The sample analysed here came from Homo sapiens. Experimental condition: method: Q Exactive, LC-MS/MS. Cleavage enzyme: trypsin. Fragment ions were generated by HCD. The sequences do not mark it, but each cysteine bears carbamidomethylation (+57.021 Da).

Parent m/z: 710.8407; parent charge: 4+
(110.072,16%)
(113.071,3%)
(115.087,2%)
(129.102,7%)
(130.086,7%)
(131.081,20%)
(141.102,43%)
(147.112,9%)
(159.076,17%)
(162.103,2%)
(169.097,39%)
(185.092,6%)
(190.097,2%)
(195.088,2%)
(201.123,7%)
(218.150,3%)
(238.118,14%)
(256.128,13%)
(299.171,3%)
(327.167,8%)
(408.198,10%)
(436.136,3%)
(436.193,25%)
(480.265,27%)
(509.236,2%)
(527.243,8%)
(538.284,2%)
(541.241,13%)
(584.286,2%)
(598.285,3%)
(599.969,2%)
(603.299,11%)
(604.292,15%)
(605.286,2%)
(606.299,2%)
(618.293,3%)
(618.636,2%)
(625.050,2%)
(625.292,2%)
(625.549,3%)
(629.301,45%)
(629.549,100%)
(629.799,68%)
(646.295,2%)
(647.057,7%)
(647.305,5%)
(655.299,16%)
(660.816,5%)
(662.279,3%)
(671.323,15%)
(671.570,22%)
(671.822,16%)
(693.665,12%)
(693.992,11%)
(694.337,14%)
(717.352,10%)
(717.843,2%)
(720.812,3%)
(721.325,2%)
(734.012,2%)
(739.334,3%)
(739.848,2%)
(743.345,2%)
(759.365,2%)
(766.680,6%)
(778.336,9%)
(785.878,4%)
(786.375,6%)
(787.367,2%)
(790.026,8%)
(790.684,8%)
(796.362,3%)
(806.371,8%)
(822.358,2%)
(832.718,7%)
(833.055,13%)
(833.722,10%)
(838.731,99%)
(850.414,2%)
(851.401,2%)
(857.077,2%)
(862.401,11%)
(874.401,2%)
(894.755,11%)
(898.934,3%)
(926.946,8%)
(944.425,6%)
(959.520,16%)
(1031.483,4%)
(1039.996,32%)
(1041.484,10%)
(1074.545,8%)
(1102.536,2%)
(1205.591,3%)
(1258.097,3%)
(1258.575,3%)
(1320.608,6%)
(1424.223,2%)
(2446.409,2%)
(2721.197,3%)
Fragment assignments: imm. H (110.07), y1-18 (129.10), y1-17 (130.09), a2 (131.08), y1 (147.11), b2 (159.08), y2-17 (201.12), y2 (218.15), b3-18 (238.12), b3 (256.13), a4 (299.17), b4 (327.17), int. PGSGH (436.19), y9^2 (480.27), int. PEGPGA (509.24), y11^2 (603.30), y18^3 (618.29), b8 (625.29), y26^4 (647.06), y26^4+i (647.31), y12^2 (660.82), y27^4 (671.32), y27^4+i (671.57), y27^4+2i (671.82), y20^3 (693.67), y13^2 (717.35), y14^2 (785.88), y14^2+i (786.38), y23^3 (787.37), y24^3 (806.37), y25^3 (838.73), b26^3 (851.40), y26^3 (862.40), y27^3 (894.76), y18^2 (926.95), y9 (959.52), y20-17^2 (1031.48), y20^2 (1040.00), b22^2 (1041.48), y10 (1074.55), y11 (1205.59), y12 (1320.61)
Leading candidate: ASPAPGSGHPEGPGAHLDMN(+0.98)SLDRAQAAK
Match confidence: near certain, 99%
Alternatives: -
Modified residues: deamidation on N20 | Precursor mass error: +1.0 ppm | Bond coverage: 18 of 28 | Precursor neutral mass: 2839.334 Da | Stretches of unproven order: A1-S2, S7-G8, P10-E11, G12-A15, S21-L22, D23-Q26